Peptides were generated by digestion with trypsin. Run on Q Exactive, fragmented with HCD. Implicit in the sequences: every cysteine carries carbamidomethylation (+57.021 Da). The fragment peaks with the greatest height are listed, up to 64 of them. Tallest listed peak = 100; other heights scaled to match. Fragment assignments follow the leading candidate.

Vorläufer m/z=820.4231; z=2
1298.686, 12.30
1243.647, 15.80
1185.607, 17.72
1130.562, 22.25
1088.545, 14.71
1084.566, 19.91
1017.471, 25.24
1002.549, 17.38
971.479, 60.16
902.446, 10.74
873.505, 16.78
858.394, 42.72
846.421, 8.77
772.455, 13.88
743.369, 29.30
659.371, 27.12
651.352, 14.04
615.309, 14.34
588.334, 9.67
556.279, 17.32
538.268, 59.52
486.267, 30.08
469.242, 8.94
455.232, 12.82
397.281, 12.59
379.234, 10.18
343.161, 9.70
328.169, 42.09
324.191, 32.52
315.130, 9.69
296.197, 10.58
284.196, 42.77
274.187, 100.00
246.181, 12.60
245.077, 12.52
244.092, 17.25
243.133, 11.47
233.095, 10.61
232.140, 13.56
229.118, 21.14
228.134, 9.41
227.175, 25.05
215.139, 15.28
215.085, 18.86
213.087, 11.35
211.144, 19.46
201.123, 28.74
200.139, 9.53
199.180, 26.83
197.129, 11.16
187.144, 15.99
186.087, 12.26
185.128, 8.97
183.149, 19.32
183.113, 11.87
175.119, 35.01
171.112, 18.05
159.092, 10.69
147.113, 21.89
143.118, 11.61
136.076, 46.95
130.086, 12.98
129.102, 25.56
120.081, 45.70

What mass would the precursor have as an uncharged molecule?
In daltons, 1638.832, from (m/z − 1.00728) × 2.

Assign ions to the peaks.
175.119 = y1 +R, 274.187 = y2 +V, 486.267 = y4 +PD, 615.309 = y5 +E, 743.369 = y6 +Q, 858.394 = y7 +D, 971.479 = y8 +L, 1084.566 = y9 +I, 1185.607 = y10 +T, 324.191 = b3 +(pyro)-QVI, 455.232 = b4 +M, 556.279 = b5 +T, 469.242 = y4-NH3, 538.268 = b5-H2O, 651.352 = b6-H2O, 183.113 = a2, 296.197 = a3

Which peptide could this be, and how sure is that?
(pyro)-QVIMTILDQEPDVR (confidence 99%)